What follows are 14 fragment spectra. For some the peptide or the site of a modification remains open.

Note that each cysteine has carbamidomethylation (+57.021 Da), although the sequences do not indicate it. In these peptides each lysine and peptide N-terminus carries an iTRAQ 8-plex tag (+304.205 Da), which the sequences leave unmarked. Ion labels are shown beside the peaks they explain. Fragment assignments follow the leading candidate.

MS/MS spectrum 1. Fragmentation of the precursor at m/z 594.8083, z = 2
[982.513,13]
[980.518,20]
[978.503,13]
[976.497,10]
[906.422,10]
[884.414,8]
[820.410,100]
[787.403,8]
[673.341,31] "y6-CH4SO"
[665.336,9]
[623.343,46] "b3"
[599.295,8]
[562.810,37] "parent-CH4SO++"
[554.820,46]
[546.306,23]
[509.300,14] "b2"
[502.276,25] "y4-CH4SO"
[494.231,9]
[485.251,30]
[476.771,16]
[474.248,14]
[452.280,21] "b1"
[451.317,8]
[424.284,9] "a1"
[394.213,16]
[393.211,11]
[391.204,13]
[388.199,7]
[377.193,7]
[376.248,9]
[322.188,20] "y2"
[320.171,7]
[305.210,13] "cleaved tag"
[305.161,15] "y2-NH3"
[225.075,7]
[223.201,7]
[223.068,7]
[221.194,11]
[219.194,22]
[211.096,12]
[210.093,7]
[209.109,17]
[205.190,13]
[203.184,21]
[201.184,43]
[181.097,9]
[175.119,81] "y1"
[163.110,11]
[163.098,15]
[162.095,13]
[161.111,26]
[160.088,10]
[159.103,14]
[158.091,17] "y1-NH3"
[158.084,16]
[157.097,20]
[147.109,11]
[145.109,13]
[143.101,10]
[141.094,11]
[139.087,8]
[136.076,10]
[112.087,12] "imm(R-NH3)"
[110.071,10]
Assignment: FGNPM[Oxidation]FR, probability 65%

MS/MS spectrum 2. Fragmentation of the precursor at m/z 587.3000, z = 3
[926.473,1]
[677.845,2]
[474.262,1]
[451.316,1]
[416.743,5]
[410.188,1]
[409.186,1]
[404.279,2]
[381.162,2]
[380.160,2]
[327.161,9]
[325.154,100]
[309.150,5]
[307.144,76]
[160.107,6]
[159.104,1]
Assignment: no confident match

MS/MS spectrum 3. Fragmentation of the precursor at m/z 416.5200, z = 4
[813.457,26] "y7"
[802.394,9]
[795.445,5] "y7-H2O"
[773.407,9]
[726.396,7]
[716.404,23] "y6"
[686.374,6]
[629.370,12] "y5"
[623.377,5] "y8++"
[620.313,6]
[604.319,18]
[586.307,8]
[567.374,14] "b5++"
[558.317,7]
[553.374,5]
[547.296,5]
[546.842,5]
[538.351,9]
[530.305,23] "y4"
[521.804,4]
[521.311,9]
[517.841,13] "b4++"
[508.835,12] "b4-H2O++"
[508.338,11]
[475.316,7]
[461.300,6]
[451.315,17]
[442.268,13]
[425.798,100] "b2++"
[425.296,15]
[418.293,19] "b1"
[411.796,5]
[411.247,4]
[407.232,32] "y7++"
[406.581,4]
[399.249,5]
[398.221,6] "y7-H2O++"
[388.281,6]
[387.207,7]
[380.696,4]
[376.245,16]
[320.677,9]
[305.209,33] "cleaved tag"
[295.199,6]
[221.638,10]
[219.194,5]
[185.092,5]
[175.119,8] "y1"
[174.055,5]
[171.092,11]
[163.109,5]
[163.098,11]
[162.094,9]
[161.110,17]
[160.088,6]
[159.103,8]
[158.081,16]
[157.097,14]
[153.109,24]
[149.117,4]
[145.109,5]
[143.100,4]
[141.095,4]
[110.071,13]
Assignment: IKPSVLQNR, probability 80%

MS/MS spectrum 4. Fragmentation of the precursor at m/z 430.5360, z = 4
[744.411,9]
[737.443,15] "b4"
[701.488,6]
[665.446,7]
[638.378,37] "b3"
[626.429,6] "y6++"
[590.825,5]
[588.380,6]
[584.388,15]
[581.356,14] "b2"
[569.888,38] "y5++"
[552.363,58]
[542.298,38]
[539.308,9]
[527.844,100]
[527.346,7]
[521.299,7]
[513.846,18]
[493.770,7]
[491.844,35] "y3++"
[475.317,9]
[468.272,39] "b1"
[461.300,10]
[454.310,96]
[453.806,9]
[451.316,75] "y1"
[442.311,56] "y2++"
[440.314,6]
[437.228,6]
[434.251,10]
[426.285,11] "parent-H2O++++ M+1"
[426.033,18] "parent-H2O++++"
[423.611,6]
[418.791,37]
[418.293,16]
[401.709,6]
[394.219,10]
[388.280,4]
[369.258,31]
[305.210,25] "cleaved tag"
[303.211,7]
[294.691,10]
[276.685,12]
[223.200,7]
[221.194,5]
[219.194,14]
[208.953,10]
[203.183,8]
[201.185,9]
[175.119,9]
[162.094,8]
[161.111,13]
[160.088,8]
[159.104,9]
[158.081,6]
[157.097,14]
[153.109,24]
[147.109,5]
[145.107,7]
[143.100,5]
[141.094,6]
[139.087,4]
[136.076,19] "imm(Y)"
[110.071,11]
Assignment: YLGVVKK, probability 95%
Elemental formula: C60[13C]21H139N18[15N]3O18
Calculated monoisotopic mass: 1718.1223 Da
Precursor mass error: -4.3 ppm
From protein: CULlin protein 1 (CUL1_3, B7G601)
Organism: Phaeodactylum tricornutum

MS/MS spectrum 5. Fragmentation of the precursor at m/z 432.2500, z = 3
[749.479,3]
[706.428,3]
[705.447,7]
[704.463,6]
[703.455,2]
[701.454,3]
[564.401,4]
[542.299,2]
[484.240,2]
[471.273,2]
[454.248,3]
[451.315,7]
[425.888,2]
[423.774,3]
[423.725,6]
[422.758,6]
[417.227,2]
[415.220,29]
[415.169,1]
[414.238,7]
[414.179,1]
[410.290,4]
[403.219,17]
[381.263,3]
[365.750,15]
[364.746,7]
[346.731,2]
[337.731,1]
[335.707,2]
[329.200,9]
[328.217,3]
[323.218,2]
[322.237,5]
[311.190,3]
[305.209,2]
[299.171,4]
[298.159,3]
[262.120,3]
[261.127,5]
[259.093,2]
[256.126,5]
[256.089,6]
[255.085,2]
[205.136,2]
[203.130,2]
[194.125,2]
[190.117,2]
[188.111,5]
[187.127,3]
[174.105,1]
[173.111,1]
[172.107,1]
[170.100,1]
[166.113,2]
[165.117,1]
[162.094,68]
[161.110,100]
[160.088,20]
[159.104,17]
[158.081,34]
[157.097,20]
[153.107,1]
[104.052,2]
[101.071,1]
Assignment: unidentified

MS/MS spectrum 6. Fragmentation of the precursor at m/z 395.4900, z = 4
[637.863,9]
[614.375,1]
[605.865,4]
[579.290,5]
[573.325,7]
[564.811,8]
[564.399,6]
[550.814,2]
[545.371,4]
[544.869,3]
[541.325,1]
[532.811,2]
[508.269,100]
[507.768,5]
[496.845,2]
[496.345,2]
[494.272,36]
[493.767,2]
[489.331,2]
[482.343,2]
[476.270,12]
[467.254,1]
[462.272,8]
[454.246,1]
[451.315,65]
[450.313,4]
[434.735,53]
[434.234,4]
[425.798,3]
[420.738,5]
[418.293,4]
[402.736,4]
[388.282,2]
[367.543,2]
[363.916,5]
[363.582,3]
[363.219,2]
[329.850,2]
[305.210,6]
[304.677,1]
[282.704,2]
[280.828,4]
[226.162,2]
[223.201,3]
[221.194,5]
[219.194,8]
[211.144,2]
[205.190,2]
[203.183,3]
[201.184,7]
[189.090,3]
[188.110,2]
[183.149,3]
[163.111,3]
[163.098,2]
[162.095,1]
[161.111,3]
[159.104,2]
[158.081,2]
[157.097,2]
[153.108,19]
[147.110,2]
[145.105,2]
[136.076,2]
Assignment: no confident match

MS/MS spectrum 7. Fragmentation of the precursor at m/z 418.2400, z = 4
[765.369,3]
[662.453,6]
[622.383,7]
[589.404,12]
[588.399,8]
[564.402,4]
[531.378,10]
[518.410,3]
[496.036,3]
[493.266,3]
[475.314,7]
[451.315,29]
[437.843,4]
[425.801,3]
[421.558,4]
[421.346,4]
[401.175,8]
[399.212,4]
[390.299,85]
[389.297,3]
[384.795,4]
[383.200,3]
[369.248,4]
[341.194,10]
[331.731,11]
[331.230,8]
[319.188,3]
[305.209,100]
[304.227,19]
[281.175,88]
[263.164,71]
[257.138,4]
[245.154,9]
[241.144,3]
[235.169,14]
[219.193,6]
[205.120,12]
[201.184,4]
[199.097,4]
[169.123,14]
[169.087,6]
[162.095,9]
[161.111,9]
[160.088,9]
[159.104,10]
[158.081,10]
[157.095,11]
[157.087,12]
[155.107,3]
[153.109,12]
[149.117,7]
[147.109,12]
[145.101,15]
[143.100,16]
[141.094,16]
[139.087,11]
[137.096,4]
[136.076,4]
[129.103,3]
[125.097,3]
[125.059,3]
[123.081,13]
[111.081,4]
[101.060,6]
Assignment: unidentified

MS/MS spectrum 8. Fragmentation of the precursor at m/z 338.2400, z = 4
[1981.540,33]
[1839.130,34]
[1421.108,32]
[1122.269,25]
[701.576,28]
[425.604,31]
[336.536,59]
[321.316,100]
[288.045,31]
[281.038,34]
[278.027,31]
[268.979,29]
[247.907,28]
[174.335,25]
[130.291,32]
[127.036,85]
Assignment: unassigned

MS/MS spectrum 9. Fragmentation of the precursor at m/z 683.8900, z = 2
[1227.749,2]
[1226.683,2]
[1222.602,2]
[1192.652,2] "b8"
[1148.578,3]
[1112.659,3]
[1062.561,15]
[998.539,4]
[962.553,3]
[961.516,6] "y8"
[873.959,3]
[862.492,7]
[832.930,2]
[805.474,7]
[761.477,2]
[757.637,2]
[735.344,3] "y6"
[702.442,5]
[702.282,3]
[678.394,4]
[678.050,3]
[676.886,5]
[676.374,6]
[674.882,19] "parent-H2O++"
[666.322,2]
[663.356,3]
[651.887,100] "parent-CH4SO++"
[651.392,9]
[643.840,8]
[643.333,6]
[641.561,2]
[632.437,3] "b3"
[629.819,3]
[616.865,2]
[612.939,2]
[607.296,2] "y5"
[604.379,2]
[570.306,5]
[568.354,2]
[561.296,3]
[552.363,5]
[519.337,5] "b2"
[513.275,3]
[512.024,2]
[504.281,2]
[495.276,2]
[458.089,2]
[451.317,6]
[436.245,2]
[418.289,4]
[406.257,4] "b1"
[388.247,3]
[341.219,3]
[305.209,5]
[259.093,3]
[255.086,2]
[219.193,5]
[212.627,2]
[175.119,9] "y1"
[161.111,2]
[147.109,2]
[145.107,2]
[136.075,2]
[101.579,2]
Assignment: TILQGLM[Oxidation]DR, probability 45%

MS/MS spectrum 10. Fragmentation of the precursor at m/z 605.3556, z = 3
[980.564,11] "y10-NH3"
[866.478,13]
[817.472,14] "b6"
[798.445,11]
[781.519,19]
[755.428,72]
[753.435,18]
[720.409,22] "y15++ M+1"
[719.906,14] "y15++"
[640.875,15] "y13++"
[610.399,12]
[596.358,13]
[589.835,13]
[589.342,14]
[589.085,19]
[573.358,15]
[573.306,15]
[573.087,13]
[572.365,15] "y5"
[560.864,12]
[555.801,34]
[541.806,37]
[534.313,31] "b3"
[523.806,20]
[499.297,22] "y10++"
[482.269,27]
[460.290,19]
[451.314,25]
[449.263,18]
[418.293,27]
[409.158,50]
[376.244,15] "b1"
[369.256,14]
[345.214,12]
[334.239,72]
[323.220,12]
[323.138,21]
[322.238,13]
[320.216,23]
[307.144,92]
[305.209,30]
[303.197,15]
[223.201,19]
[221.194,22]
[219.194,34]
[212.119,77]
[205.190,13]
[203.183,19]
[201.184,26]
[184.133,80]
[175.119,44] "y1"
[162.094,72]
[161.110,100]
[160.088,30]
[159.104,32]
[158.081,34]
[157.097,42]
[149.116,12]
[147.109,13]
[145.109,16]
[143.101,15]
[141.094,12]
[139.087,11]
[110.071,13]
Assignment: ASAPVSPAASVGALRR, probability 65%

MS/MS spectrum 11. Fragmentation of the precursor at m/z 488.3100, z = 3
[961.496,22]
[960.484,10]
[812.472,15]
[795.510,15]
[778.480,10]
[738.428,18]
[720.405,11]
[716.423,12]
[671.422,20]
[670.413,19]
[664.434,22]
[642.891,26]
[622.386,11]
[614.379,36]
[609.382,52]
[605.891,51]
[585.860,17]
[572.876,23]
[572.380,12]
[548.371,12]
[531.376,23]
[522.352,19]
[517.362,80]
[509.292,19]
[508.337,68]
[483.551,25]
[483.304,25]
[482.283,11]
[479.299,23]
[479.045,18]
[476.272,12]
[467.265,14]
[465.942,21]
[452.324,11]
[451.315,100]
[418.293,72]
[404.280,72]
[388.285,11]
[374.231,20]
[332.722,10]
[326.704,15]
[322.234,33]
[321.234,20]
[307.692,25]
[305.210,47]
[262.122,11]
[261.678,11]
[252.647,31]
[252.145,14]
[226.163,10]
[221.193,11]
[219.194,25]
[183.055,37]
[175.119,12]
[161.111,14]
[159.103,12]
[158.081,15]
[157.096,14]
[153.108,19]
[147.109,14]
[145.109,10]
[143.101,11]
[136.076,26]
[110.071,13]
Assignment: unassigned

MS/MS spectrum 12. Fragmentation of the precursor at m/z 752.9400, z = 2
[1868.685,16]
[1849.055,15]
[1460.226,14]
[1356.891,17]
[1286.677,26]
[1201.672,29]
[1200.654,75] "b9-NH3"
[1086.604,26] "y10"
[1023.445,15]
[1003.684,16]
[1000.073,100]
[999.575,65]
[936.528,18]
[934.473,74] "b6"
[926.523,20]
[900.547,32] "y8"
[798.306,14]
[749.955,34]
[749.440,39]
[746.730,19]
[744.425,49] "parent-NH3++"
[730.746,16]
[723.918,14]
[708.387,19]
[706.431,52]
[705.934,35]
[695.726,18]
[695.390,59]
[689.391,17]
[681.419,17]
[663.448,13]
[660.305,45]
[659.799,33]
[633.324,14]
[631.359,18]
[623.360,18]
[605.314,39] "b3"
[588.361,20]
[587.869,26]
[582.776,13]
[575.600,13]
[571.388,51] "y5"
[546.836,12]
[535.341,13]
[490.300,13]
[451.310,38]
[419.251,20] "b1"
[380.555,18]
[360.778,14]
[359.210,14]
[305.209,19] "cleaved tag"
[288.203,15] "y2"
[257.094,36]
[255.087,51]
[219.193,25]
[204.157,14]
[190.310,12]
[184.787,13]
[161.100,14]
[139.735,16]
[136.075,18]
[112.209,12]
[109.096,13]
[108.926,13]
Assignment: NADLTDLVALR, probability 45%

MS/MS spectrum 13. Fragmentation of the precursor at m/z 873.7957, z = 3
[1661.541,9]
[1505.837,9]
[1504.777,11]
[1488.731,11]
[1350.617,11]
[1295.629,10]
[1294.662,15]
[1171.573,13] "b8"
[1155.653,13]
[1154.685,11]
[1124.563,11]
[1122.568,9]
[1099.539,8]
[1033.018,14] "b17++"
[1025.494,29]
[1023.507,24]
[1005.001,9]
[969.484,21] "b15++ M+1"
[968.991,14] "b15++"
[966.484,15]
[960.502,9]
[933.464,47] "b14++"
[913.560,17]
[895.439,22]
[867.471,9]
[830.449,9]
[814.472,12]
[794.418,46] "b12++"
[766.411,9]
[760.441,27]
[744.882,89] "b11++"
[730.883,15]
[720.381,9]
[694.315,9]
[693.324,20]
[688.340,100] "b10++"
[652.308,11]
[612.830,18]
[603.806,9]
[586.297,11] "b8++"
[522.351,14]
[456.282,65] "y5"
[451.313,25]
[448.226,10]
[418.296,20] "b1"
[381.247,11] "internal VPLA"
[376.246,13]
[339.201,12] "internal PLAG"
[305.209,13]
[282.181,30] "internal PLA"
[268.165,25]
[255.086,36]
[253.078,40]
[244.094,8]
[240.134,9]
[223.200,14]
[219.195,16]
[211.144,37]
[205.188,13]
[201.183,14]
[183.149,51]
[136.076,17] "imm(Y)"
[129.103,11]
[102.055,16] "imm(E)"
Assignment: LDSHGLEDFGIVYDAAGVPLAGV, probability 90%
Elemental formula: C112[13C]7H183N28[15N]O37
Calculated monoisotopic mass: 2618.3535 Da
Precursor mass error: +4.5 ppm
From protein: Condensin complex subunit 2 (PHATRDRAFT_36284, B7G0X0)
Organism: Phaeodactylum tricornutum

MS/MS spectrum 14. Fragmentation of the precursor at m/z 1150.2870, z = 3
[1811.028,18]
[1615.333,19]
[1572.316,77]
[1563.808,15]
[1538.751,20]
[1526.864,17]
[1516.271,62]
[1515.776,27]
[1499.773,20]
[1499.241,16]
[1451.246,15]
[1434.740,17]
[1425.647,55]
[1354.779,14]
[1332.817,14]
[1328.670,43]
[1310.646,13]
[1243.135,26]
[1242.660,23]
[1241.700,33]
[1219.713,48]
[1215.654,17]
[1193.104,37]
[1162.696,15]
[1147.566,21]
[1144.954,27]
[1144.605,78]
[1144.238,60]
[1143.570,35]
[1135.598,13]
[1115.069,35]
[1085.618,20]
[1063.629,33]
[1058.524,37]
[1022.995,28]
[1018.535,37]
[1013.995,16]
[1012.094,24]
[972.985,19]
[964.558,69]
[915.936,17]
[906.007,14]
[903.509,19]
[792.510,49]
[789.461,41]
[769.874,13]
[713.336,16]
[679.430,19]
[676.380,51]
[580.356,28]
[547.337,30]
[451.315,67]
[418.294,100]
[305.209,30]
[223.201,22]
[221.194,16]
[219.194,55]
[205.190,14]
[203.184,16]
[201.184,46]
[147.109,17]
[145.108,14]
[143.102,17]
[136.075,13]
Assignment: unidentified

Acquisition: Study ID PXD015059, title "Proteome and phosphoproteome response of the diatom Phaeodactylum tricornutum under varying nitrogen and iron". Organism: Phaeodactylum tricornutum. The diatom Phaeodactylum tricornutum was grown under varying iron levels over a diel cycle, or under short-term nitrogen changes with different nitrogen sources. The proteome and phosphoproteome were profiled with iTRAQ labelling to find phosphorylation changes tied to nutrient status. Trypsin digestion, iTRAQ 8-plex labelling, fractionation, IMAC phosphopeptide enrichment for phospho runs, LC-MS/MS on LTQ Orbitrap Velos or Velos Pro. Protease: trypsin. Recorded on LTQ Orbitrap Velos.